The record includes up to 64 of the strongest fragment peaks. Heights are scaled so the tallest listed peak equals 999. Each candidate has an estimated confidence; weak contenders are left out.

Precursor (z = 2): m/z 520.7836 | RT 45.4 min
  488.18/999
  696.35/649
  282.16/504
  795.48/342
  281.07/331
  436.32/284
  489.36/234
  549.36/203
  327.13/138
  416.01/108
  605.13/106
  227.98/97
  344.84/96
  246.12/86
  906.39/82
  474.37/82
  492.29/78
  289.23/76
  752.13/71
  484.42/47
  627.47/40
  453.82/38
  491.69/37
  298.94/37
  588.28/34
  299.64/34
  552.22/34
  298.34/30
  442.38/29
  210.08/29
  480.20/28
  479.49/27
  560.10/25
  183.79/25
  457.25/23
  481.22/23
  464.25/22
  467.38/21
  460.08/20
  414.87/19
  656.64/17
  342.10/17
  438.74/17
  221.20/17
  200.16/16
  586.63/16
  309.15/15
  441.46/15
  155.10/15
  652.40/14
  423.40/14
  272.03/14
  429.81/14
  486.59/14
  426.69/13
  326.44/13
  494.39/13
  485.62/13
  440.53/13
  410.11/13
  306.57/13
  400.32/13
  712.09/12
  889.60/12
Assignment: (+57.02)-STVFLFNR
Confidence: 65%
Not ruled out: none of these (confidence 35%)
Neutral mass: 1039.553 Da
Explained peaks: 289.23 -> y2, 436.32 -> y3, 549.36 -> y4, 696.35 -> y5, 795.48 -> y6, 246.12 -> b2, 492.29 -> b4, 605.13 -> b5, 227.98 -> b2-H2O, 327.13 -> b3-H2O, 474.37 -> b4-H2O, 464.25 -> a4

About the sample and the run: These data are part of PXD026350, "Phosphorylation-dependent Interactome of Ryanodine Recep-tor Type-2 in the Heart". Origin (species): Mus musculus. Experimental condition: material: heart ventricle lysate. For digestion, trypsin was used. MS instrument: LTQ Orbitrap Discovery | fragmentation: CID. Expect fragment mass errors of up to 0.5 m/z.